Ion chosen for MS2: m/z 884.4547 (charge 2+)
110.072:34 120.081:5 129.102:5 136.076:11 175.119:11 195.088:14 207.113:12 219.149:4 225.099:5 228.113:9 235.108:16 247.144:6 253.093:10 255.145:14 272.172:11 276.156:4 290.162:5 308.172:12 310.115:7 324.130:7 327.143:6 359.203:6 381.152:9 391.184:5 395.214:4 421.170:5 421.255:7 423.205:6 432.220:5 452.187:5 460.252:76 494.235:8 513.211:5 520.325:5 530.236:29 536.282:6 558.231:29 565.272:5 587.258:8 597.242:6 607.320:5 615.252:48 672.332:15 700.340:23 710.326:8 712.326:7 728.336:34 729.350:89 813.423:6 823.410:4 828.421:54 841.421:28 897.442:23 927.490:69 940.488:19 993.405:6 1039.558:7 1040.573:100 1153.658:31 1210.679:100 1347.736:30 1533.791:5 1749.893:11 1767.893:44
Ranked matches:
  YAADHGIIVVGPDTSPR (confidence 99%)
Modifications: none
Formula: C78H122N22O25
Calculated mass: 1766.8951 Da
Intensity explained: 88%
Bond coverage: 13 of 16
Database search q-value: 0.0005
Observed mass: 1766.895 Da
Stretches of unproven order: Y1-A2, A3-D4, P12-D13
Assigned peaks: 175.119 = y1+; 272.172 = y2+; 359.203 = y3+; 460.252 = y4+; 672.332 = y6+; 729.350 = y7+; 828.421 = y8+; 927.490 = y9+; 1040.573 = y10+; 1153.658 = y11+; 1210.679 = y12+; 1347.736 = y13+; 1533.791 = y15+; 235.108 = b2+; 421.170 = b4+; 558.231 = b5+; 615.252 = b6+; 728.336 = b7+; 841.421 = b8+; 940.488 = b9+; 1039.558 = b10+; 255.145 = y2-NH3+; 712.326 = y7-NH3+; 597.242 = b6-H2O+; 710.326 = b7-H2O+; 823.410 = b8-H2O+; 207.113 = a2+; 530.236 = a5+; 587.258 = a6+; 700.340 = a7+; 813.423 = a8+; 1767.893 = precursor+; 195.088 = int. HG; 225.099 = int. DH-CO; 253.093 = int. DH; 308.172 = int. HGI; 310.115 = int. DHG; 324.130 = int. ADH; 381.152 = int. ADHG; 421.255 = int. HGII; 110.072 = immonium H; 136.076 = immonium Y

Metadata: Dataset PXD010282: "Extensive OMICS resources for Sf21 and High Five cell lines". The study covers Spodoptera frugiperda and Trichoplusia ni. Experimental condition: strain: Sf21; material: cells; extract: tryptic peptides, high pH reversed-phase prefractionated; method: MaxQuant Andromeda peak list, HCD FTMS. Proteolytic enzyme: trypsin. These are deconvoluted peaks, so an ion of higher charge, the precursor included, can appear at its 1+ m/z.